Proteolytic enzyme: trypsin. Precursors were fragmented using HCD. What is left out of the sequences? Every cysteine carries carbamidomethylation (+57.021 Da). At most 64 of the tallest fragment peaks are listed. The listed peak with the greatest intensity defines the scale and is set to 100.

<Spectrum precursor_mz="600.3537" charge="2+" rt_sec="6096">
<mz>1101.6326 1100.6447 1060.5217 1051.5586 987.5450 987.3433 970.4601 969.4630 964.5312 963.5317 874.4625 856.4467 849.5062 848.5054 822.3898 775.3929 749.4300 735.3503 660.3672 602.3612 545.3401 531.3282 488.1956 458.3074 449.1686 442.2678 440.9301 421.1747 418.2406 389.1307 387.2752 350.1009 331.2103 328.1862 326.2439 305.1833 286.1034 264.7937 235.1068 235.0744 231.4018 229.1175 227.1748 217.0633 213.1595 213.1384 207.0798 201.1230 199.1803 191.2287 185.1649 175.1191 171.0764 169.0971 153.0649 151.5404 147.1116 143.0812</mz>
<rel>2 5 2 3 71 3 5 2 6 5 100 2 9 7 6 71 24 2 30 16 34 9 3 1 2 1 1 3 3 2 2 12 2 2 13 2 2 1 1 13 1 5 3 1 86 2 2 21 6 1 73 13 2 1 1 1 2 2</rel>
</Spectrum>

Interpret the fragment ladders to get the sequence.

The 2+ precursor at m/z 600.3537 corresponds to a neutral mass of 1198.693 Da.

Start at 19.018 (water plus a proton) and follow the y series from the C-terminus:
y1 175.1191: +156.1013 = R
y3 387.2752: +212.1561 = a gap, perhaps L/I + V
y4 458.3074: +71.0322 = A
y5 545.3401: +87.0327 = S
y6 660.3672: +115.0271 = D
y7 775.3929: +115.0257 = D
y8 874.4625: +99.0696 = V
y9 987.5450: +113.0825 = L/I
The gap from the last y ion to the whole peptide (MH+) is 212.16, which corresponds to a gap, perhaps L/I + V

The b ladder begins at 1.007 (a proton) and is read from the N-terminus:
b2 213.1595: +212.1522 = a gap, perhaps L/I + V
b3 326.2439: +113.0844 = L/I

The steps fix [212.1522]LVDDSA[212.1561]R, where a mass stands for residues that they leave open. L is written for L/I.

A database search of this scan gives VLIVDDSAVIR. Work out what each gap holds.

212.1522: VL, 212.152 by calculation
212.1561: VI, 212.152 by calculation
Calculated mass 1198.692 Da; observed 1198.693 Da.

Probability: 0.99
What each peak is: [(175.12, "y1"), (185.16, "a2"), (199.18, "int. LI-CO"), (213.16, "b2"), (227.17, "int. LI"), (326.24, "b3"), (328.19, "int. IVD"), (387.28, "y3"), (389.13, "int. DDSA"), (458.31, "y4"), (545.34, "y5"), (660.37, "y6"), (775.39, "y7"), (856.45, "y8-H2O"), (874.46, "y8"), (987.55, "y9")]
Likely interfering peptide: M[Oxidation]SDVFALSVGR (2+), giving b2 235.07, y3 331.21, b3 350.10, y4 418.24, b4 449.17, y5 531.33, y6 602.36, y7 749.43, y9 963.53